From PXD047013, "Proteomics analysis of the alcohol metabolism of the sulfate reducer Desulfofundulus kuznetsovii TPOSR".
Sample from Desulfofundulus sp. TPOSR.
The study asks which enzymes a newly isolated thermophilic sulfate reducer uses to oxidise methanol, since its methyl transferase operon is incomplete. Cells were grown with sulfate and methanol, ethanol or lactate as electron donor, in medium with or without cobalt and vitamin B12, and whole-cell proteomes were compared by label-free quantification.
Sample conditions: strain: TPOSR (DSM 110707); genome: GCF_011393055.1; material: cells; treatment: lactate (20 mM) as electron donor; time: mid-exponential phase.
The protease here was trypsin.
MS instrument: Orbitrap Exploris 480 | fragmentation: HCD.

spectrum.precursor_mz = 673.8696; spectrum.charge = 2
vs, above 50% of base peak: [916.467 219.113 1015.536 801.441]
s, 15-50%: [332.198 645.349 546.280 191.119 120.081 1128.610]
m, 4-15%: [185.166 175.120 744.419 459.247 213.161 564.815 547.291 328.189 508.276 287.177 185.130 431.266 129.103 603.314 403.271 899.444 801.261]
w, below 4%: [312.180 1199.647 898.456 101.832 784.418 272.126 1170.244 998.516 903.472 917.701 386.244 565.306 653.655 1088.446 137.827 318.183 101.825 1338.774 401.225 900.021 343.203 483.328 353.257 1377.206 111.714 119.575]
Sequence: FALVDGVVSFHR
Posterior probability: 99%
Modifications: none; Chemical formula: C63H95N17O16; Precursor error: +7.7 ppm; Intensity explained: 81%; Bonds covered: 11 of 11; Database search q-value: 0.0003; Peptide ends: one end was not made by the enzyme; Order not shown by the fragments: none
Fragment annotation: 120.081 (immonium F), 175.120 (y1), 185.130 (int. AL), 185.166 (int. LV-CO), 191.119 (a2), 213.161 (int. LV), 219.113 (b2), 272.126 (int. VDG), 312.180 (y2), 328.189 (int. LVD), 332.198 (b3), 401.225 (y7++), 403.271 (a4), 431.266 (b4), 459.247 (y3), 508.276 (y9++), 546.280 (y4), 564.815 (y10++), 603.314 (b6), 645.349 (y5), 744.419 (y6), 784.418 (y7-NH3), 898.456 (y8-H2O), 899.444 (y8-NH3), 916.467 (y8), 998.516 (y9-NH3), 1015.536 (y9), 1128.610 (y10), 1199.647 (y11)